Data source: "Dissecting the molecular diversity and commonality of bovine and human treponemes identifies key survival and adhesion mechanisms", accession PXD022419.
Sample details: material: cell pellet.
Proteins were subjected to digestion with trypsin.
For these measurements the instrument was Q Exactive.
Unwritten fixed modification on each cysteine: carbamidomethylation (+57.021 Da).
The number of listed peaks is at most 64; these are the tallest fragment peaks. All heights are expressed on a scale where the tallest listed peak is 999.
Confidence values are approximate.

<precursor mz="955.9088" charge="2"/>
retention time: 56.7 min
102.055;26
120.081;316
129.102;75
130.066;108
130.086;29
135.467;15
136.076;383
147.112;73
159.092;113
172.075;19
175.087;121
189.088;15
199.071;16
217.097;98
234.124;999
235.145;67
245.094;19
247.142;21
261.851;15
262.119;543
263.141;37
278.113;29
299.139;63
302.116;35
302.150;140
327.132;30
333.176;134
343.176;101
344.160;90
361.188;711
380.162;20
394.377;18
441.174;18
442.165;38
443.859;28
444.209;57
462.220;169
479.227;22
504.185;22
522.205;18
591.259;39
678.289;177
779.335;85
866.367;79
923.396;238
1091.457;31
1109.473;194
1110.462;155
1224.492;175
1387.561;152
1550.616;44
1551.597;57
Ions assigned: 102.055 (E immonium), 120.081 (F immonium), 129.102 (y1-H2O), 130.086 (y1-NH3), 136.076 (Y immonium), 147.112 (y1), 159.092 (W immonium), 189.088 (int. ST), 234.124 (a2), 245.094 (b2-NH3), 247.142 (int. FV), 262.119 (b2), 299.139 (int. YY-CO), 327.132 (int. YY), 333.176 (y3), 343.176 (b3-H2O), 344.160 (b3-NH3), 361.188 (b3), 444.209 (y4-H2O), 462.220 (y4), 591.259 (y5), 678.289 (y6), 779.335 (y7), 866.367 (y8), 923.396 (y9), 1091.457 (y10-H2O), 1109.473 (y10), 1224.492 (y11), 1387.561 (y12), 1550.616 (y13)
Sequences that fit:
* NFVYYDWGSTSEEGEK (99%)
PTMs: none
Elemental formula: C86H115N19O31
Precursor error: +1.3 ppm
Explained intensity: 83%
Bond coverage: 13 of 15
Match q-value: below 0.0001
Protein match: Lipoprotein (TPHV1_20209, A0A0B7GVU3)
Residues: 228-243
Precursor neutral mass: 1909.803 Da
Residues the ladder does not order: N1-F2, G14-E15